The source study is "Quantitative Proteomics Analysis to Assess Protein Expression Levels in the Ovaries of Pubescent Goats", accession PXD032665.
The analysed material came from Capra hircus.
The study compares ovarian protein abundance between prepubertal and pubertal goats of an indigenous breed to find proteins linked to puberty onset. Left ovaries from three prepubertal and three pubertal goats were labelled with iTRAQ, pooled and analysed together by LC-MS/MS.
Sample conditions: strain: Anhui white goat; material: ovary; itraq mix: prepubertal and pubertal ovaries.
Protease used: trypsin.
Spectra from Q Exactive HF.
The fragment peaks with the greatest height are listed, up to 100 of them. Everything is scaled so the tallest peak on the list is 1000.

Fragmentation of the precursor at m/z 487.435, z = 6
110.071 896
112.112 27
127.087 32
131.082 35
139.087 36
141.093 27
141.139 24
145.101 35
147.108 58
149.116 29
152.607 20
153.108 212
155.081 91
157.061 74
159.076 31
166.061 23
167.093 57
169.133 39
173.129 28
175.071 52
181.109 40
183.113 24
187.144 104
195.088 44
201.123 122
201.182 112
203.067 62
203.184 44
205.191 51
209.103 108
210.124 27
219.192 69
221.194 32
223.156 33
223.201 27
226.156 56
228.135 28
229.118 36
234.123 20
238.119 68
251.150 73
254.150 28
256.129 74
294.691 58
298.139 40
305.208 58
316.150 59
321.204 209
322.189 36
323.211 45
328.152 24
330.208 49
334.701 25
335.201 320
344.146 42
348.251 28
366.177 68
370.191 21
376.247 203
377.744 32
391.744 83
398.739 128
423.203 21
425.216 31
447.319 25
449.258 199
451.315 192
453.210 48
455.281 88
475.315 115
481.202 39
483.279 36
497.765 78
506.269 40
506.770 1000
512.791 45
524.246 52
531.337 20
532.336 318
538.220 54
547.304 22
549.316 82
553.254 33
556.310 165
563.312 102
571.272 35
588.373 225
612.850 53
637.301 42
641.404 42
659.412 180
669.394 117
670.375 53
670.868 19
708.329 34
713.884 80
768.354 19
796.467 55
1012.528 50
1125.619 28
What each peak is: y1 (451.315); y2 (588.373); y2^2+ (294.691); y3 (659.412); y3^2+ (330.208); y4 (796.467); y4^2+ (398.739); y5^2+ (455.281); y6^2+ (512.791); y7^2+ (556.310); y8^2+ (612.850); y10^2+ (713.884); b1 (376.247); b2 (475.315); b3 (532.336); b4 (669.394); b4^2+ (335.201); b5^2+ (391.744); b6^2+ (449.258); b7 (1012.528); b7^2+ (506.770); b8 (1125.619); b8^2+ (563.312); y3-18 (641.404); y7-18^2+ (547.304); b7-18^2+ (497.765); a1 (348.251); a2 (447.319); internal-PG-28 (127.087); internal-GT-28 (131.082); internal-PG (155.081); internal-GT (159.076); internal-GH-28 (167.093); internal-LS-28 (173.129); internal-SD-28 (175.071); internal-HA-28 (181.109); internal-LS-18 (183.113); internal-GH (195.088); internal-LS (201.123); internal-SD (203.067); internal-HA (209.103); internal-HL-28 (223.156); internal-LD (229.118); internal-PGT-18 (238.119); internal-HL (251.150); internal-PGT (256.129); internal-LSD-18 (298.139); internal-LSD (316.150); internal-LHA (322.189); internal-LDD (344.146); internal-HLD (366.177); internal-SDLH (453.210); internal-HLDD (481.202); internal-PGTLSD (571.272); immonium H (110.071)
Best candidate: [+304.2054]-AVGHLDDLPGTLSDLSDLHAHK[+304.2054] (confidence 99%)
Modified residues: an iTRAQ 8-plex tag on the N-terminus and an iTRAQ 8-plex tag on K22
Intensity explained: 75%
Backbone bonds with an ion: 17 of 21
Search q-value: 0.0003
Measured neutral mass: 2918.566 Da